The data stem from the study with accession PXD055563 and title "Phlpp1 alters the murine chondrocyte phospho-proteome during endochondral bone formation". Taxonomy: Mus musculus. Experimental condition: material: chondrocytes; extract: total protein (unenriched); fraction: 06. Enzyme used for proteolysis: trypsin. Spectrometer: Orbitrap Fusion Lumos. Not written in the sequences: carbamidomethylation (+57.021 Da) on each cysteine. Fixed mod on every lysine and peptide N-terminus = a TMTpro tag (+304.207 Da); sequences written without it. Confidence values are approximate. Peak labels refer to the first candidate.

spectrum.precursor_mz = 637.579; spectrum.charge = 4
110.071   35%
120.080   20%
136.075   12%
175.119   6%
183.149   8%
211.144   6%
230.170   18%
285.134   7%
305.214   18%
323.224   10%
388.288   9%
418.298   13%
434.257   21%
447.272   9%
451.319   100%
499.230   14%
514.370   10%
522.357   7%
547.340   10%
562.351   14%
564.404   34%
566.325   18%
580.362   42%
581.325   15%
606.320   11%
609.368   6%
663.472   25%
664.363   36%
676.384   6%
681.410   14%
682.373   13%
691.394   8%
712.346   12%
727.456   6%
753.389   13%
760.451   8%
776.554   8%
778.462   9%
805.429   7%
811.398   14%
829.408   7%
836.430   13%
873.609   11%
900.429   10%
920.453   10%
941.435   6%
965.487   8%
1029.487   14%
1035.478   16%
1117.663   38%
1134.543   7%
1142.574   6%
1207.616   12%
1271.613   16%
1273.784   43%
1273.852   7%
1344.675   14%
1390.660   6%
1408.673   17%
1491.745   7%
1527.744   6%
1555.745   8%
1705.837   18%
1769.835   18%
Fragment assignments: 451.32 = y1 +K; 580.36 = y2 +E; 681.41 = y3 +T; 778.46 = y4 +P; 434.26 = b1 +E; 581.33 = b2 +F; 682.37 = b3 +T; 829.41 = b4 +M(+15.99); 1029.49 = b6 +AE; 1142.57 = b7 +I; 1271.61 = b8 +E; 1408.67 = b9 +H; 1555.75 = b10 +F; 1769.84 = b12 +VD; 562.35 = y2-H2O; 760.45 = y4-H2O; 664.36 = b3-H2O; 811.40 = b4-H2O; 965.49 = b6-CH4SO; 1207.62 = b8-CH4SO; 1344.68 = b9-CH4SO; 1390.66 = b9-H2O; 1491.75 = b10-CH4SO; 1705.84 = b12-CH4SO; 1527.74 = a10; 285.13 = int HF; 499.23 = int HFVD; 110.07 = imm. H; 120.08 = imm. F; 305.21 = whole tag
Match: EFTM(+15.99)AEIEHFVDPTEK
Confidence: 99%
Molecular formula: C102[13C]14H177N21[15N]4O36S
Matched intensity: 55%
Bonds covered: 13 of 15
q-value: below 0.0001
Residues whose order the peaks leave open: A5-E6, V11-D12